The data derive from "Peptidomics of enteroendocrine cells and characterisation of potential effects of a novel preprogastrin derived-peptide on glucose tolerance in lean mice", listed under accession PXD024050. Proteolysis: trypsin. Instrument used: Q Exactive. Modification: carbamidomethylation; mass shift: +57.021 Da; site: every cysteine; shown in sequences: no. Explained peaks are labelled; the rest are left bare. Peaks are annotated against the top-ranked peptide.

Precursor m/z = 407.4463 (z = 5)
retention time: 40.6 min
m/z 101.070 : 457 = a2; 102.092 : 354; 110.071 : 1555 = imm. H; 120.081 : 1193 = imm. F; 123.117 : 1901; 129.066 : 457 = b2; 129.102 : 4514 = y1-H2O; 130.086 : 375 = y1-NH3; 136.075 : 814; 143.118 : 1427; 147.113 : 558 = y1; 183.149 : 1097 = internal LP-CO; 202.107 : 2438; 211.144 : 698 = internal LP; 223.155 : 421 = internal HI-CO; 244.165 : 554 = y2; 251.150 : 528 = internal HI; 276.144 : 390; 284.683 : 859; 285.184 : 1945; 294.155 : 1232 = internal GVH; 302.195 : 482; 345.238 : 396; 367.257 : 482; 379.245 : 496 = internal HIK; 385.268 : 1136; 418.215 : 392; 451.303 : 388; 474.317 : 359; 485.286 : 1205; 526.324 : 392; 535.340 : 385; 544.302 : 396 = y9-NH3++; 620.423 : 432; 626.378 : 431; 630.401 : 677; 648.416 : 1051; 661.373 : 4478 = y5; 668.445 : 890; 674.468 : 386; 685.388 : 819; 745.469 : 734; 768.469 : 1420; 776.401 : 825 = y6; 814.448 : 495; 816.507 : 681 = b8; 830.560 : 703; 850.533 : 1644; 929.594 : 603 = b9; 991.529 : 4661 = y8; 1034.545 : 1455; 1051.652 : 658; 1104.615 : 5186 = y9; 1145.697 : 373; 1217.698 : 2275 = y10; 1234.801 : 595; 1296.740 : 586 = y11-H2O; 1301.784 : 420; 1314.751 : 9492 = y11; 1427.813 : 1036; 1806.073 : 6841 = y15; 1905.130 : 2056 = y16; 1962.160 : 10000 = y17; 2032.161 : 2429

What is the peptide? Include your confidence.
1. AGVHIKLPLLSKDNRFPK [99%]

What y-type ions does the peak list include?
y1, y2, y5, y6, y8, y9, y10, y11, y15, y16 and y17.

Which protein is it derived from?
Creatine kinase U-type, mitochondrial (Ckmt1, P30275), residues 327 to 344.

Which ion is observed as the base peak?
What appears at m/z 1962.160 is y17, namely the last 17 residues (GVHIKLPLLSKDNRFPK), charge 1+.

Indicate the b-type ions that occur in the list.
b2, b8 and b9.